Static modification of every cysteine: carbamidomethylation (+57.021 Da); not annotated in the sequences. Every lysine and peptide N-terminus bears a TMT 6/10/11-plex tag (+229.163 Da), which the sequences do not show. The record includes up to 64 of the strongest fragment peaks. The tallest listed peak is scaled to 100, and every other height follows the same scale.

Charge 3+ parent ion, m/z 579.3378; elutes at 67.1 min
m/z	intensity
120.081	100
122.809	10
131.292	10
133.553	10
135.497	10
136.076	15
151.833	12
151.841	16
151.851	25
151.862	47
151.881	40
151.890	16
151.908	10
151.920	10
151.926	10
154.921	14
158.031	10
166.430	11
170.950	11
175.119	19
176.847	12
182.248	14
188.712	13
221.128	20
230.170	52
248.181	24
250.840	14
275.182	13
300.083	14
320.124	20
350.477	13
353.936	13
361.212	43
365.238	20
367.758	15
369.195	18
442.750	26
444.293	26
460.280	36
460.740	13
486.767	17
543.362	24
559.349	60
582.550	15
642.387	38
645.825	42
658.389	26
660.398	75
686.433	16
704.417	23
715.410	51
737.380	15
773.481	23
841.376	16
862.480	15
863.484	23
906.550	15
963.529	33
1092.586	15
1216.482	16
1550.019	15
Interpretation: MVVTLTFGDVVAVR (confidence 99%)
Elemental formula: C76[13C]4H135N18[15N]O21S
Error: +0.6 ppm
Intensity explained: 46%
Bonds covered: 11 of 13
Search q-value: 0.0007
Measured neutral mass: 1734.992 Da
Residues the ladder does not order: V11-V13
Marked peaks: 120.081 = F immonium | 660.398 = b4 | 559.349 = b3 | 230.170 = cleaved tag | 715.410 = y7 | 361.212 = b1 | 642.387 = b4-H2O | 460.280 = b2 | 963.529 = y9 | 444.293 = y4 | 658.389 = y6 | 543.362 = y5 | 773.481 = b5 | 320.124 = internal FGD | 175.119 = y1 | 862.480 = y8

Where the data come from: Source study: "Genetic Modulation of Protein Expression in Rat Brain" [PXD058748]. This one is from Rattus norvegicus. Conditions of this sample: material: whole brain. Digestion protease: trypsin. Measured on Orbitrap Fusion (HCD).